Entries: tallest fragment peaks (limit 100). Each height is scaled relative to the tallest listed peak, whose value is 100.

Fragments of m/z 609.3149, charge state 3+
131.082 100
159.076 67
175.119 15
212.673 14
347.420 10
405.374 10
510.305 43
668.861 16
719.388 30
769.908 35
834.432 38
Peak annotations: y1 +R 175.12; y8^2 510.31; y11^2 +TTD 668.86; y12^2 +T 719.39; y13^2 +T 769.91; y14^2 +E 834.43; b2 +SA 159.08; a2 131.08
ID: SAETTTTDRPTYILTR, 0.90
Modified residues: none; Chemical formula: C77H128N22O29; Calculated monoisotopic mass: 1824.9218 Da; Precursor mass error: +0.6 ppm; Residues whose order the peaks leave open: S1-A2, T6-D8, R9-T15

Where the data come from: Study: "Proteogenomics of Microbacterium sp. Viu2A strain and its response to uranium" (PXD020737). Sample organism: Microbacterium sp. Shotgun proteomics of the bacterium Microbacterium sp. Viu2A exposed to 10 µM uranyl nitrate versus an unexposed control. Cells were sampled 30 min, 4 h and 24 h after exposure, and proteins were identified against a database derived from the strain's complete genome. Sample conditions: strain: Viu2A. Peptides were produced with trypsin as the protease. These spectra were measured on Q Exactive HF.